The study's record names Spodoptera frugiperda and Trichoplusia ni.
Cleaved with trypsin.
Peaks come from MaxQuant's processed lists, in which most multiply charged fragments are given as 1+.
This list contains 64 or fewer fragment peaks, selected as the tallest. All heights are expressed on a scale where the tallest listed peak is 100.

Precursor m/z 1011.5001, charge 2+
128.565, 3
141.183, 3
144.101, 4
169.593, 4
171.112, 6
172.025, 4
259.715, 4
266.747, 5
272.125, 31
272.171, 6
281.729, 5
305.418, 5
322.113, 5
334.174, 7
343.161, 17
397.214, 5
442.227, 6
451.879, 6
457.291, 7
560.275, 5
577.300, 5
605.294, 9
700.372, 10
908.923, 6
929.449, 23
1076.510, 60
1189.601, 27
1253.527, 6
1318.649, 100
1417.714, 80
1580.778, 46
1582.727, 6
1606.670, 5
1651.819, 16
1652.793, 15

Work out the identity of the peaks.
171.112 int(VA)
272.125 b3
272.171 y2
343.161 int(GDVA)
442.227 b5
457.291 y4
577.300 a6
605.294 b6
700.372 y6
929.449 y8
1076.510 y9
1189.601 y10
1318.649 y11
1417.714 y12
1580.778 y13
1651.819 y14

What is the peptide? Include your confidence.
VGDVAYVELFNDENGKPR, confident

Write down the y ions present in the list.
y2, y4, y6, y8, y9, y10, y11, y12, y13 and y14.